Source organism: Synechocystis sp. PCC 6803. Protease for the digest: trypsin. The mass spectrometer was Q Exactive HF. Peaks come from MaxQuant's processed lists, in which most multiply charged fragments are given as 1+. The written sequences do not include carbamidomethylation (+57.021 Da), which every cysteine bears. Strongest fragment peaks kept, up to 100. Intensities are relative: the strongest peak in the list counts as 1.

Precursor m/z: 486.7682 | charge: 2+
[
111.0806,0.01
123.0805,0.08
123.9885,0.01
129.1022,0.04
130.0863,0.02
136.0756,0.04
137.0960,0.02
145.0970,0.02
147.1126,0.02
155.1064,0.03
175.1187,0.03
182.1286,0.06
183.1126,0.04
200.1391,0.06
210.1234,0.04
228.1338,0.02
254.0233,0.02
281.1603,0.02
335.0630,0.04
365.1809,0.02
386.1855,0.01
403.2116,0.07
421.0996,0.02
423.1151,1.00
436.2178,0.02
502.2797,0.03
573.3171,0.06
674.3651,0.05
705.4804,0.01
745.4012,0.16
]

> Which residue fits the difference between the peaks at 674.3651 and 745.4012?
gap=71.0361; residue=alanine (A); residue mass=71.0371

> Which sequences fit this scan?
QVATAVPMR (very high)

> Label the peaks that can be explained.
175.1187 [y1] | 403.2116 [y3] | 502.2797 [y4] | 573.3171 [y5] | 674.3651 [y6] | 745.4012 [y7] | 228.1338 [b2] | 386.1855 [y3-NH3] | 210.1234 [b2-H2O] | 281.1603 [b3-H2O] | 200.1391 [a2]

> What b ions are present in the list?
b2.

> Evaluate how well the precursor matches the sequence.
Theoretical m/z 486.7684; mass error -0.4 ppm.

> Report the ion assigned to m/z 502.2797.
The annotation at m/z 502.2797 is y4, which stands for the last 4 residues (VPMR), charge 1+.